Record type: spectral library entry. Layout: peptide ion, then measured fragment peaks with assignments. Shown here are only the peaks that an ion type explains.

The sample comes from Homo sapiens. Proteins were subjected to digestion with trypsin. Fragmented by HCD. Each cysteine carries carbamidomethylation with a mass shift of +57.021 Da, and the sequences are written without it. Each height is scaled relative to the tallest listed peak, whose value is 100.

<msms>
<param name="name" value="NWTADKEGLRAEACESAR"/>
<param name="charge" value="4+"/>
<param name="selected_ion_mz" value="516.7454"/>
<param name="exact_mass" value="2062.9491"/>
<mzs>102.056 133.043 159.092 175.119 273.135 284.103 301.130 333.188 462.231 492.912 531.256 554.934 588.616 588.951 610.297 674.817 738.865 796.379 831.896</mzs>
<intensities>17 17 34 22 60 12 15 45 34 15 16 25 84 100 57 50 21 26 12</intensities>
<ann>"imm E" "imm C(cam)" "imm W" "y1" "a2" "b2-NH3" "b2" "y3" "y4" "y13+++" "y14+++" "y15+++" "y16+++" "y16+++ iso1" "y11++" "y12++" "y13++" "y14++" "y15++"</ann>
</msms>
Confidence in the match: 0.99

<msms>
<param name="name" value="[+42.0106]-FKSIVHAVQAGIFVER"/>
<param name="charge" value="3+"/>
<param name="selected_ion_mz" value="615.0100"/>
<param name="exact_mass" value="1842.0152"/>
<mzs>110.072 120.081 173.129 175.119 201.124 209.104 304.163 308.173 318.182 377.717 403.230 405.215 413.237 437.252 550.302 599.355 617.368 638.375 663.382 719.913 720.409 754.420 763.434 791.446 825.461 902.479 919.504 924.537 1018.576 1052.580 1089.606 1226.670</mzs>
<intensities>45 100 7 26 6 8 6 12 45 56 13 7 40 18 40 5 7 5 20 4 53 5 46 66 15 16 65 13 45 5 46 18</intensities>
<ann>"imm H" "imm F" "internal-SI-CO" "y1" "internal-SI" "internal-HA" "y2" "internal-VHA" "b2" "b6++" "y3" "b3" "b7++" "internal-SIVH" "y4" "b5-H2O" "b5" "b12-H2O++" "y5" "y13++" "y6" "b6" "y14++" "y7" "b7" "y8-NH3" "y8" "b8" "y9" "b9" "y10" "y11"</ann>
</msms>
Confidence in the match: 0.90

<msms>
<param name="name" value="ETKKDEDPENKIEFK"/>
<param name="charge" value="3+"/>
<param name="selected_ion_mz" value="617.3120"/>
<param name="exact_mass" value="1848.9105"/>
<mzs>120.081 129.103 130.087 147.113 213.087 276.172 294.181 341.147 405.213 423.225 485.273 488.201 502.775 536.309 582.327 584.307 664.404 711.369 713.350 778.448 828.375 846.386 907.489 1004.544</mzs>
<intensities>8 100 22 41 25 8 77 8 13 11 9 15 31 20 8 12 11 20 12 35 68 49 14 20</intensities>
<ann>"imm F" "y1-H2O" "y1-NH3" "y1" "b2-H2O" "y2-H2O" "y2" "internal-PEN" "y3-H2O" "y3" "internal-ENKI" "internal-KDED" "y8++" "y4" "internal-PENKI" "b5-H2O" "y5" "internal-PENKIE" "b6-H2O" "y6" "b7-H2O" "b7" "y7" "y8"</ann>
</msms>
Confidence in the match: 0.99

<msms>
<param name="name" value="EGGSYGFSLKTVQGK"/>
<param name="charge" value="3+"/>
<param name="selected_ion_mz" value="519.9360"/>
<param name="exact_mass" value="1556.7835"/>
<mzs>117.066 120.081 127.051 129.103 130.087 136.076 145.061 147.113 169.061 173.129 177.103 186.124 201.124 204.135 205.098 221.091 274.119 292.130 313.115 314.183 315.166 332.194 430.765 431.264 504.302 523.805 532.310 532.810 614.343 614.844 642.395 660.406 773.488 860.523</mzs>
<intensities>29 48 9 75 19 100 19 20 51 18 48 14 9 42 31 9 18 23 38 14 19 20 21 24 11 8 51 66 18 18 5 46 17 23</intensities>
<ann>"internal-GS-CO" "imm F" "internal-GS-H2O" "y1-H2O" "y1-NH3" "imm Y" "internal-GS" "y1" "b2-H2O" "internal-SL-CO" "internal-GF-CO" "y2-H2O" "internal-SL" "y2" "internal-GF" "internal-YG" "internal-GFS-H2O" "internal-GFS" "b4-H2O" "y3-H2O" "y3-NH3" "y3" "y8++" "y4" "y9++" "y10-H2O++" "y5" "y10++" "y11++" "y11++ iso1" "y6-H2O" "y6" "y7" "y8"</ann>
</msms>
Confidence in the match: 0.99

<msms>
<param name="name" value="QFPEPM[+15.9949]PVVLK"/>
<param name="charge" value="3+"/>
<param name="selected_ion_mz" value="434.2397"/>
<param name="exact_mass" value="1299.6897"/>
<mzs>101.072 102.056 120.082 129.103 130.087 147.114 169.135 197.130 199.109 227.104 242.188 245.097 248.141 258.125 259.109 260.198 276.136 278.198 296.199 324.158 356.163 359.267 368.244 373.189 400.243 409.284 458.336 471.194 484.222 502.233 540.289 555.390 599.286 735.483 799.480</mzs>
<intensities>9 9 44 31 28 50 31 50 24 43 6 28 33 20 5 33 21 11 61 24 15 31 8 14 18 14 10 14 58 53 7 100 13 10 12</intensities>
<ann>"a1" "imm E" "imm F" "y1-H2O" "y1-NH3" "y1" "internal-PV-CO" "internal-PV" "internal-PE-CO" "internal-PE" "y2-H2O" "internal-PM[+15.9949]" "a2" "b2-H2O" "b2-NH3" "y2" "b2" "y5++" "internal-PVV" "internal-PEP" "b3-NH3" "y3" "y7-CH4SO++" "b3" "y7++" "internal-PVVL" "y4" "internal-PEPM[+15.9949]" "b4-H2O" "b4" "internal-PM[+15.9949]PVV" "y5" "b5" "y7-CH4SO" "y7"</ann>
</msms>
Confidence in the match: 0.99